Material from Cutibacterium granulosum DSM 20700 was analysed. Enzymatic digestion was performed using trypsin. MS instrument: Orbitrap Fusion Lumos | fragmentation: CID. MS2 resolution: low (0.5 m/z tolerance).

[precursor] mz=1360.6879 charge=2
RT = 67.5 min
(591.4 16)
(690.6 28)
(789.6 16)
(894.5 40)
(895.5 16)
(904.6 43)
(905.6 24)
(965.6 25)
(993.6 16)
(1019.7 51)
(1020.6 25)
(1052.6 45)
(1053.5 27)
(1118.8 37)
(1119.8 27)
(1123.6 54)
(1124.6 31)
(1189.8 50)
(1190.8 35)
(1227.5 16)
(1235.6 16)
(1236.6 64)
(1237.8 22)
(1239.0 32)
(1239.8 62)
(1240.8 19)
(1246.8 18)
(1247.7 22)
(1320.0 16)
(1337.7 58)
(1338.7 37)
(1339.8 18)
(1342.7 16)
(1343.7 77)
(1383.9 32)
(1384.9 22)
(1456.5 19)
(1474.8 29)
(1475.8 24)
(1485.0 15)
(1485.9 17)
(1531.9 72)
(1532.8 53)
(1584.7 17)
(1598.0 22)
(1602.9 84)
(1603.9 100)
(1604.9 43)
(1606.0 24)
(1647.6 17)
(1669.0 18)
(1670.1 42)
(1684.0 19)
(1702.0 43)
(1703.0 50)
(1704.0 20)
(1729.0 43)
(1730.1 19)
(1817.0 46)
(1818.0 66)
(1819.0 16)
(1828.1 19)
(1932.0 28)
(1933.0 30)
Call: HILVQVVDDVAGHTLASASSMEADVR [near certain]
Modifications: none | Precursor mass error: +0.5 ppm | Bond coverage: 14 of 25 | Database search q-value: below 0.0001 | Order not fixed by the main ion series: H1-Q5, S19-R26
What each peak is: y8 = 894.5; y9 = 965.6; y10 = 1052.6; y11 = 1123.6; y12 = 1236.6; y13 = 1337.7; y14 = 1474.8; y15 = 1531.9; y16 = 1602.9; y17 = 1702.0; y18 = 1817.0; y19 = 1932.0; b5 = 591.4; b6 = 690.6; b7 = 789.6; b8 = 904.6; b9 = 1019.7; b10 = 1118.8; b11 = 1189.8; b12 = 1246.8; b13 = 1383.9; b14 = 1485.0; b15 = 1598.0; b16 = 1669.0; y17-H2O = 1684.0; y8 iso1 = 895.5; b8 iso1 = 905.6; b9 iso1 = 1020.6; y10 iso1 = 1053.5; b10 iso1 = 1119.8; y11 iso1 = 1124.6; b11 iso1 = 1190.8; y12 iso1 = 1237.8; y13 iso1 = 1338.7; b13 iso1 = 1384.9; y14 iso1 = 1475.8; b14 iso1 = 1485.9; y15 iso1 = 1532.8; y16 iso1 = 1603.9; y17 iso1 = 1703.0; y19 iso1 = 1933.0